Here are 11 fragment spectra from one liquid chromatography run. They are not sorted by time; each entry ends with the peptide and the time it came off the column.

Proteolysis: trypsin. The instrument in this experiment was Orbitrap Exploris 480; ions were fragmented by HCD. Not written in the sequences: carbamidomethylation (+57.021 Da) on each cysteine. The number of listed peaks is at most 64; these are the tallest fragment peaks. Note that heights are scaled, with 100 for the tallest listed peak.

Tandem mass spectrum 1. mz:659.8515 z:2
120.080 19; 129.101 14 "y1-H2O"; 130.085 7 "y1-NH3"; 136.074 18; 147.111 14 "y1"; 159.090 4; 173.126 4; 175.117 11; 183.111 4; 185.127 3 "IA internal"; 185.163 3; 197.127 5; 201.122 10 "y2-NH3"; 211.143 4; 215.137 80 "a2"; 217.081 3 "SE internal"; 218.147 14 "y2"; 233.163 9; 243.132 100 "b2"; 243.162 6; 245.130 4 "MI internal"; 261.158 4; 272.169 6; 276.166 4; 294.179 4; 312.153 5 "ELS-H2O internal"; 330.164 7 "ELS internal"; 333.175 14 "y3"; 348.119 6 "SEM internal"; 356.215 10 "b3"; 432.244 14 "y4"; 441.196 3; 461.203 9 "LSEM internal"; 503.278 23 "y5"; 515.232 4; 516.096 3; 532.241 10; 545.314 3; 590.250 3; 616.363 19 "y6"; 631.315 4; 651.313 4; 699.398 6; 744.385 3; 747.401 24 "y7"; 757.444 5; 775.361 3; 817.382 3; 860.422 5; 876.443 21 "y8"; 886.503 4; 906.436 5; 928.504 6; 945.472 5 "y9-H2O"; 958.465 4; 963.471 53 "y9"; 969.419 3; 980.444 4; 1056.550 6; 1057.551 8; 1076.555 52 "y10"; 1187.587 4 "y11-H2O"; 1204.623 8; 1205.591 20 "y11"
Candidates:
* IELSEMIAVDAK - high
RT (min): 42.9

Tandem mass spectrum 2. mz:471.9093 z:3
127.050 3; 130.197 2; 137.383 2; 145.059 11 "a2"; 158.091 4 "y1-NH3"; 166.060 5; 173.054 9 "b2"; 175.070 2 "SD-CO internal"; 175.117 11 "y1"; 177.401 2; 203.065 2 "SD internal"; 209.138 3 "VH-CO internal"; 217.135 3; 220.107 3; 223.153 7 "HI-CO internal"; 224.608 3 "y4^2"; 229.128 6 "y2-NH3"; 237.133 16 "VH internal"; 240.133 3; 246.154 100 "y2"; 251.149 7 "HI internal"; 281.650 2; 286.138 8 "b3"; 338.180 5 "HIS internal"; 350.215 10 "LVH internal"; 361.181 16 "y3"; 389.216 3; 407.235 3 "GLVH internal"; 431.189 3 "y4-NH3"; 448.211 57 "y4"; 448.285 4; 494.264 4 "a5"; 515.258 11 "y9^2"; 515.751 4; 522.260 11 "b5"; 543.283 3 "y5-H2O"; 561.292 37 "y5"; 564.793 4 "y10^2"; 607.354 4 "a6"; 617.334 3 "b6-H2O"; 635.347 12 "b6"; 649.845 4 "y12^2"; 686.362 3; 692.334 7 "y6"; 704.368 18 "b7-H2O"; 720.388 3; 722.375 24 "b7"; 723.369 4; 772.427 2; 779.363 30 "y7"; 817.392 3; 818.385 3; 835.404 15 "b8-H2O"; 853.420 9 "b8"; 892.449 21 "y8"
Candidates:
* DGLVHISMLSDAR - high
RT (min): 38.4

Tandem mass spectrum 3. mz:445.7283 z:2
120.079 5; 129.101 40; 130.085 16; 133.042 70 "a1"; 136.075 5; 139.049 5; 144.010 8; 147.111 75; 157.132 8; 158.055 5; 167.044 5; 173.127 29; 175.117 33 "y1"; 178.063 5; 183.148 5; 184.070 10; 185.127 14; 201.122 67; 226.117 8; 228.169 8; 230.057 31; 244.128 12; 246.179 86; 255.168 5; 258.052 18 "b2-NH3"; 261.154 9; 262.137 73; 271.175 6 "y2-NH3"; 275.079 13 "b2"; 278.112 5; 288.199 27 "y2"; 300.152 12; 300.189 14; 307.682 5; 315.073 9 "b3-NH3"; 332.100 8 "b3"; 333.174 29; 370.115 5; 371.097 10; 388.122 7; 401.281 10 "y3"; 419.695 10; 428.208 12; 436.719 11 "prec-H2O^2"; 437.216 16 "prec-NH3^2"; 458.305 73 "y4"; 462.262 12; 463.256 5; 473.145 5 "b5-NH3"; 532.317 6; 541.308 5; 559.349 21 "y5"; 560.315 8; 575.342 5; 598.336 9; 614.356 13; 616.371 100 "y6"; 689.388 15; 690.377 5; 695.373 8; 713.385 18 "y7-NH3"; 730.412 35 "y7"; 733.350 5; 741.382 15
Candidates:
* CNGTGIIR - high
RT (min): 16.6

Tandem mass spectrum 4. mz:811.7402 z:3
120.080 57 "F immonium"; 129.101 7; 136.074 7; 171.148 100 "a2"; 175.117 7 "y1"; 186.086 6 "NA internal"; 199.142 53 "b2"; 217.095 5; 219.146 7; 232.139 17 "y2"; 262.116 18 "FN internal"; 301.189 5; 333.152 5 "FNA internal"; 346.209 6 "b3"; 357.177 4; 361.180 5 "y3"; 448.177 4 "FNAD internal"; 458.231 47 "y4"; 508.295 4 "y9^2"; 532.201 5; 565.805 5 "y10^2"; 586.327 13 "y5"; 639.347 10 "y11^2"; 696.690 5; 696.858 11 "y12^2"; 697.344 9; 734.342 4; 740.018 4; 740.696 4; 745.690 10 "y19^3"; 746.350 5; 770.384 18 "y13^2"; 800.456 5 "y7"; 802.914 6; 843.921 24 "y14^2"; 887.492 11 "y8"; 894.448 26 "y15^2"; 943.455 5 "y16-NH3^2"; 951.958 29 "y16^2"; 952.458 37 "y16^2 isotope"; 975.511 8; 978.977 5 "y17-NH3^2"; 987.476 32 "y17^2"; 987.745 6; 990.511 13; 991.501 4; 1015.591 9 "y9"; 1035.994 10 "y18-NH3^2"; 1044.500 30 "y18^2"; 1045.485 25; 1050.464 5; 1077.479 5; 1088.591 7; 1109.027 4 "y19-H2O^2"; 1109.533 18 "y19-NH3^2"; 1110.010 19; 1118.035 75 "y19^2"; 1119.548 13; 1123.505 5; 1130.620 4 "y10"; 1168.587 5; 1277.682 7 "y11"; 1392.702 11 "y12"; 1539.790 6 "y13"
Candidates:
* VVFNADTFFDFDKSTLKPEGR - high
RT (min): 48.3

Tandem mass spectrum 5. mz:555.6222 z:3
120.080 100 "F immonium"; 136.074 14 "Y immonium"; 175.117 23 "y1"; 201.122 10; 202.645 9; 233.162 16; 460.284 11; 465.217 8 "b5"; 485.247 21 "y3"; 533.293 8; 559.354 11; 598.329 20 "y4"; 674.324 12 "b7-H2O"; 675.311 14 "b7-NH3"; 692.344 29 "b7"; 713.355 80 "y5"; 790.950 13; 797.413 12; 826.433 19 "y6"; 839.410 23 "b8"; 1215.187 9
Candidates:
* QHAAGLNFIDIYFR - high
RT (min): 50.4

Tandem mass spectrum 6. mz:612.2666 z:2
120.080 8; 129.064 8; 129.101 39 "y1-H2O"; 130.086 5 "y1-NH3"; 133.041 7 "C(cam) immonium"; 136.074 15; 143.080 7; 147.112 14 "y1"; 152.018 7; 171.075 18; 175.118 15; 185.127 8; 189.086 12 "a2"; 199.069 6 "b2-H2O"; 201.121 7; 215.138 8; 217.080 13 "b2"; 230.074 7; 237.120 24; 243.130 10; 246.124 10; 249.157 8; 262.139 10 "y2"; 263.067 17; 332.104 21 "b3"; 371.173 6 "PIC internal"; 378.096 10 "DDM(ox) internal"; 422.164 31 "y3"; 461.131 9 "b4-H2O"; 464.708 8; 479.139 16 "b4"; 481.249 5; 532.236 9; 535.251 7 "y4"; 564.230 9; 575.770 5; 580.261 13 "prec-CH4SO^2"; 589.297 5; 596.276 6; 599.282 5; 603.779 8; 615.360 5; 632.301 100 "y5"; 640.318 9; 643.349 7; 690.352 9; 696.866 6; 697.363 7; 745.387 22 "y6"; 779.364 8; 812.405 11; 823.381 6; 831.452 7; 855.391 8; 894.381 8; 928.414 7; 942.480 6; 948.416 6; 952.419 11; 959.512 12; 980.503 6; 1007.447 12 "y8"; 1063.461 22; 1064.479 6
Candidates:
* TDDM(ox)LPICDK - high
RT (min): 25.3

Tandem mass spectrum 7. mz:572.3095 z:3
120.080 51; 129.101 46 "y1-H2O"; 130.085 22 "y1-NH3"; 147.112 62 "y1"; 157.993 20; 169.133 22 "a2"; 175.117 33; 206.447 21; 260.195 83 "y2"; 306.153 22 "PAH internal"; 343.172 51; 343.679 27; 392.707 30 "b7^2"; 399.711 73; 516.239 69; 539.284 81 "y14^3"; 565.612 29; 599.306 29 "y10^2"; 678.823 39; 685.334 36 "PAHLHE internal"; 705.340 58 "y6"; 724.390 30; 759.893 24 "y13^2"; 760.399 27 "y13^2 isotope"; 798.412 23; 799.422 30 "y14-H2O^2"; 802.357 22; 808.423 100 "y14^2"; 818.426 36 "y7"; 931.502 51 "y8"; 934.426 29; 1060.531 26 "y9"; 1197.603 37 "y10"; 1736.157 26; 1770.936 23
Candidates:
* VPAHLHELLNESDLK - high
RT (min): 31.4

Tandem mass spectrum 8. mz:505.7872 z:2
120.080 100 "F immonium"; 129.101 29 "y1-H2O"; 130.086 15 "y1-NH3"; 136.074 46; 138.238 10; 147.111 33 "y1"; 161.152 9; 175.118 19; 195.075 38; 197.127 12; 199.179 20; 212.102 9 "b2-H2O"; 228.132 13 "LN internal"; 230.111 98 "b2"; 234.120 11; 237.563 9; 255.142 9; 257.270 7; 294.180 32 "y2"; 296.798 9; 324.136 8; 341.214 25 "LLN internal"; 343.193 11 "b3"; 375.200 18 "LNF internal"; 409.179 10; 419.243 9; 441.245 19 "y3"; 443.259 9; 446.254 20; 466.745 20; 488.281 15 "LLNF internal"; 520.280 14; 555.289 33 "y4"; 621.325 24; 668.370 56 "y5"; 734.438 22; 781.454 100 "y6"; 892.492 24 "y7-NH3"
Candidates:
* TQLLNFFK - high
RT (min): 46.7

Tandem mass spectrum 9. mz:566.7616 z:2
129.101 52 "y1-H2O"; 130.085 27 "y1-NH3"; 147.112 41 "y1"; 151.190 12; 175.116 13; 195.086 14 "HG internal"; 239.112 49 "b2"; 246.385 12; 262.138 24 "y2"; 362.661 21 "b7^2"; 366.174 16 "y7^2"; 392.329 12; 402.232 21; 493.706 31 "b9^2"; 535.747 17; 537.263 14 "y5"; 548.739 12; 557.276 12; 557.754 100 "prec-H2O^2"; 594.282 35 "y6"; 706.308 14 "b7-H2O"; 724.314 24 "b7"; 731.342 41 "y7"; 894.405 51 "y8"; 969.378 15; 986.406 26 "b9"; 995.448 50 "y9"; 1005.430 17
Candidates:
* HTYHGGAFDK - high
RT (min): 12.0

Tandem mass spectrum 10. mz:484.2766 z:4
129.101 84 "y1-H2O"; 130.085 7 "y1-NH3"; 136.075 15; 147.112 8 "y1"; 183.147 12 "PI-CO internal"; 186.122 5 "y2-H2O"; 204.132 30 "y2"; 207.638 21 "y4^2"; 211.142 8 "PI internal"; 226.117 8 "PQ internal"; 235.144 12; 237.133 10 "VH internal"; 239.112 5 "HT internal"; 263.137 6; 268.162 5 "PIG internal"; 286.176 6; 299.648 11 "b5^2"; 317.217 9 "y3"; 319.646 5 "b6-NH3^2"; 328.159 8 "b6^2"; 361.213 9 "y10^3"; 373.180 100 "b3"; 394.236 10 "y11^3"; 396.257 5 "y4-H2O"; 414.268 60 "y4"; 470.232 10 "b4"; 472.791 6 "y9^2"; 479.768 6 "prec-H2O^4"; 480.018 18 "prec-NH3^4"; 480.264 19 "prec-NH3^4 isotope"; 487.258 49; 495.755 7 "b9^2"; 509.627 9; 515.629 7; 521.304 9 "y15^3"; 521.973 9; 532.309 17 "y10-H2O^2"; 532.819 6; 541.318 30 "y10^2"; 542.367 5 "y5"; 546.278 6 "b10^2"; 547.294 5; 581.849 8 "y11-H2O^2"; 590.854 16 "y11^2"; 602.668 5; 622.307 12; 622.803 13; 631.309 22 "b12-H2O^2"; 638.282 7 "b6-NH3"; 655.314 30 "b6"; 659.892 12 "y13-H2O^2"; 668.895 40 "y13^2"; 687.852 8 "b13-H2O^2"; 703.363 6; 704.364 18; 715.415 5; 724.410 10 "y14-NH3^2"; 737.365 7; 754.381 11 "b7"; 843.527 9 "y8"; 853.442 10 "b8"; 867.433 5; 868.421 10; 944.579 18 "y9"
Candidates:
* RTDPQGVVHTSTLKPIGK - high
RT (min): 19.8

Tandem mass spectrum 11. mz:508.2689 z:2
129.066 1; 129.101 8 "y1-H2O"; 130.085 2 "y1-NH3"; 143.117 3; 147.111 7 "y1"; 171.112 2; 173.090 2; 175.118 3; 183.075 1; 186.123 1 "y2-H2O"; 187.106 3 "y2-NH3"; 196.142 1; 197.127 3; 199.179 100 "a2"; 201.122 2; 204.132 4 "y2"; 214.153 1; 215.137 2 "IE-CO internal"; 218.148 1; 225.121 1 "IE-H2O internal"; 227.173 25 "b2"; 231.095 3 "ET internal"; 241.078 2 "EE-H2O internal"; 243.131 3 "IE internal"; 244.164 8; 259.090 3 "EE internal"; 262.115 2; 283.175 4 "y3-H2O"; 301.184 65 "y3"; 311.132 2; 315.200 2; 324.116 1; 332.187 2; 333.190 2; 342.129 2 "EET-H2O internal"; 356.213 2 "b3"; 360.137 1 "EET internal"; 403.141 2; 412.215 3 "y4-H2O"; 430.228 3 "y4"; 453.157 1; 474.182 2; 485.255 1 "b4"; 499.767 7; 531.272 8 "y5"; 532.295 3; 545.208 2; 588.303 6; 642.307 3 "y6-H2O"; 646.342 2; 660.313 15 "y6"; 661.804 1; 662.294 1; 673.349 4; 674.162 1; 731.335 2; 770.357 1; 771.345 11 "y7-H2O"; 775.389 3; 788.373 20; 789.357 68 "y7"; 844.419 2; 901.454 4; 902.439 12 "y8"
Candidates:
* LIEETEPGK - high
RT (min): 16.3